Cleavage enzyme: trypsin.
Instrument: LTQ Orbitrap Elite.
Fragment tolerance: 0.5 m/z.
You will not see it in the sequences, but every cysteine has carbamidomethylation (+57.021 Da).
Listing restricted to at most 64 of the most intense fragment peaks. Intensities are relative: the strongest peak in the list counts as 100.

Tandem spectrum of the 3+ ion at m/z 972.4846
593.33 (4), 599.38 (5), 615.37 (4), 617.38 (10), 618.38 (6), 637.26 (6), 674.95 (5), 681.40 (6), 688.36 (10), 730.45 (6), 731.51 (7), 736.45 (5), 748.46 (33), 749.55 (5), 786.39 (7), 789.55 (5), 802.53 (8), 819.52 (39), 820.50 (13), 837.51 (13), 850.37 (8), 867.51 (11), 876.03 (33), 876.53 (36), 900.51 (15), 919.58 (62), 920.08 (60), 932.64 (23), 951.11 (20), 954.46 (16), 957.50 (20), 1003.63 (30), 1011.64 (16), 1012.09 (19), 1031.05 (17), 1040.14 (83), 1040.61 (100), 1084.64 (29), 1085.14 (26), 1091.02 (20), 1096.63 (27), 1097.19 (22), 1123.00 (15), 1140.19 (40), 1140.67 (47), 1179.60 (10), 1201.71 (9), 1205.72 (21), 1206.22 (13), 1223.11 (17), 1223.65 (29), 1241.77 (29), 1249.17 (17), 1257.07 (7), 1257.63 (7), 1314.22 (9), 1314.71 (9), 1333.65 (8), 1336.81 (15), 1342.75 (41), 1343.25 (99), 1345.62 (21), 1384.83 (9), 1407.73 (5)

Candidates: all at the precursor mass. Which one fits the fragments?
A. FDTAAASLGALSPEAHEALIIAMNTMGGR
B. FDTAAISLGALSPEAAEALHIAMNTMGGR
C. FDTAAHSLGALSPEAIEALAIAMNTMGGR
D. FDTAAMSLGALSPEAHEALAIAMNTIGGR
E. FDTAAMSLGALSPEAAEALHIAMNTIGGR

Option D, FDTAAMSLGALSPEAHEALAIAMNTIGGR. Totals of matched b and y ions: 8 for A, 10 for B, 10 for C, 20 for D and 18 for E.

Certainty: near certain
Matched peaks:
1040.14	y21^2+
919.58	y18^2+
1342.75	b27^2+
1140.19	y23^2+
819.52	y8
876.03	y17^2+
748.46	y7
1003.63	y10
1084.64	b22^2+
1096.63	y22^2+
932.64	y9
1205.72	y24^2+
1011.64	y20^2+
900.51	b18^2+
837.51	b8
820.50	y8 M+1
617.38	y6
1384.83	y28^2+
1314.22	b26^2+
802.53	y8-NH3
1257.63	b25^2+
730.45	y7-H2O
637.26	b6
599.38	y6-H2O
674.95	y20^3+
749.55	y7 M+1